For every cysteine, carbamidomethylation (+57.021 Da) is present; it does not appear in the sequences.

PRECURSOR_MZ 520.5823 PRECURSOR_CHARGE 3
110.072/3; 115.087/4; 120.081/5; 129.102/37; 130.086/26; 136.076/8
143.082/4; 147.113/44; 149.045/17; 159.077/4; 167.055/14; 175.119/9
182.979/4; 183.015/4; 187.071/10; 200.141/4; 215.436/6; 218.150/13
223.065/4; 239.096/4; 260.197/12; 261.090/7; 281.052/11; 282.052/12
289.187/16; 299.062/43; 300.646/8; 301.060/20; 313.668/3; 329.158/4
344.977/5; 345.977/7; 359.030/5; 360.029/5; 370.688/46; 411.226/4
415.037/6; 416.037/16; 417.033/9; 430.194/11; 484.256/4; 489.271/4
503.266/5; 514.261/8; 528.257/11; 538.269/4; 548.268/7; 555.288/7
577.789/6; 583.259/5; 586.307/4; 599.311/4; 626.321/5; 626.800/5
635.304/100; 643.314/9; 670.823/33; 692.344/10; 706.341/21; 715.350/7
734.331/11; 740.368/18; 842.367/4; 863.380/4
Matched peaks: y1-H2O at 129.102, y1-NH3 at 130.086, y1 at 147.113, b6 at 484.256, y6 at 548.268, b7 at 555.288, b8 at 626.321, y8 at 734.331, y9 at 863.380
Shortlist:
1. QAAAAAAAAEGEGGASEK [90%]
Modified residues: none
Precursor error: +1.8 ppm
Matched intensity: 19%
Bond coverage: 7 of 17
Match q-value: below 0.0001
From protein: Large ribosomal subunit protein uL29m (Esi_0227_0053, D7FS51)
Residues: 195-212
Taxon: Ectocarpus siliculosus
Residues the ladder does not order: Q1-A6, G11-E12, G13-E17

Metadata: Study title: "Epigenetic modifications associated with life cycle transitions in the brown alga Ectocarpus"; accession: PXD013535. Organism(s): Ectocarpus siliculosus. Protease for the digest: trypsin. Instrument: Q Exactive HF-X; fragmentation: HCD.